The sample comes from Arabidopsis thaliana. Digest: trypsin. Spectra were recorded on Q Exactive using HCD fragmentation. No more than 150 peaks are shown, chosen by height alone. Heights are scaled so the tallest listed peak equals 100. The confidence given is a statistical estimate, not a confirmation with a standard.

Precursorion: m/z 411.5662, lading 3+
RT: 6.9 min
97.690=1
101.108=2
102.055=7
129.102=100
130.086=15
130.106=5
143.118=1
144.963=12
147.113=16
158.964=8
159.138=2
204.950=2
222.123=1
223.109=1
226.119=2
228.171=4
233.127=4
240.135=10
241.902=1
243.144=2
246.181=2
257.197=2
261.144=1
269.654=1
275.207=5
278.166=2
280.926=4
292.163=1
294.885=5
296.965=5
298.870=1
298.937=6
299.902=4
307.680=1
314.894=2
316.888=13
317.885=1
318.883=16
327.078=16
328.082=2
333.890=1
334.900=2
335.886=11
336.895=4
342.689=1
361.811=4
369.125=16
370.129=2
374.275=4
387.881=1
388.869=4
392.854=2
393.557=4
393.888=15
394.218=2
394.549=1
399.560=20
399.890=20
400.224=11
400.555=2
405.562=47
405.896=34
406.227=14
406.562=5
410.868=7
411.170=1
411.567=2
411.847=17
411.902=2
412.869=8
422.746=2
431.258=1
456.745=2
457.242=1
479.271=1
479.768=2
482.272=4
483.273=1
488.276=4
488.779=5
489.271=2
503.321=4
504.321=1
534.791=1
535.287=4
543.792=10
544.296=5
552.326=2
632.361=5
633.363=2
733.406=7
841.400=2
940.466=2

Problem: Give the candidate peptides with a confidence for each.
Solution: EKNKTEEVKK
Posterior probability: 0.99
Also possible: none in contention

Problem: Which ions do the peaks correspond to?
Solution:
101.108  K immonium
102.055  a1+
129.102  y1-H2O+
130.086  y1-NH3+
130.106  y1-H2O+ isotope
147.113  y1+
240.135  b2-H2O+
257.197  y2-H2O+
275.207  y2+
292.163  b5-H2O++
307.680  y5-H2O++
374.275  y3+
405.562  precursor-H2O+++
405.896  precursor-H2O+++ isotope
406.227  precursor-H2O+++ 2nd isotope
406.562  precursor-H2O+++ 3rd isotope
411.567  precursor+++
411.902  precursor+++ isotope
422.746  y7-NH3++
431.258  y7++
479.271  y8-H2O++
482.272  b4-H2O+
483.273  b4-H2O+ isotope
488.276  y8++
488.779  y8++ isotope
503.321  y4+
504.321  y4+ isotope
534.791  b9-H2O++
543.792  b9++
544.296  b9++ isotope
552.326  y9++
632.361  y5+
633.363  y5+ isotope
733.406  y6+
841.400  b7-H2O+
940.466  b8-H2O+

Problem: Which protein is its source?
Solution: DEK domain-containing chromatin-associated protein 3 (DEK3, Q9SUA1), residues 298 to 307 (other genes whose proteins hold it: 4).